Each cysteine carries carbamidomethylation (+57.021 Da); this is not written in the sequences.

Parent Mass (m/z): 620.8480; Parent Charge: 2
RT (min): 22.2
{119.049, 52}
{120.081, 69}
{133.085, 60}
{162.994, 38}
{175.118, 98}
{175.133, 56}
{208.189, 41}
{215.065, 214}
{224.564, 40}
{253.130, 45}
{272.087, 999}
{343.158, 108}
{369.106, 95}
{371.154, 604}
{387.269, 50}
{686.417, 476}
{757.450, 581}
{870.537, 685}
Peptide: (fo)-DAGVIAGLEVLR
Confidence in the match: 0.85
Formula: C54H93N15O18; Calculated monoisotopic mass: 1239.6823 Da; Bond coverage: 7 of 11; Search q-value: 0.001; Taxon: Dictyostelium discoideum; Precursor neutral mass: 1239.681 Da
Fragment ions: b3 (272.087), y8 (870.537), b4 (371.154), y7 (757.450), y6 (686.417), b2 (215.065), a4 (343.158), y1 (175.118), y3 (387.269)

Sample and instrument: The study covers Dictyostelium discoideum and Salmonella enterica subsp. enterica serovar Typhimurium str. 14028S. Sample details: fraction: gel slice 4. The proteins had been digested by trypsin. Precursors were fragmented using HCD; instrument: Q Exactive.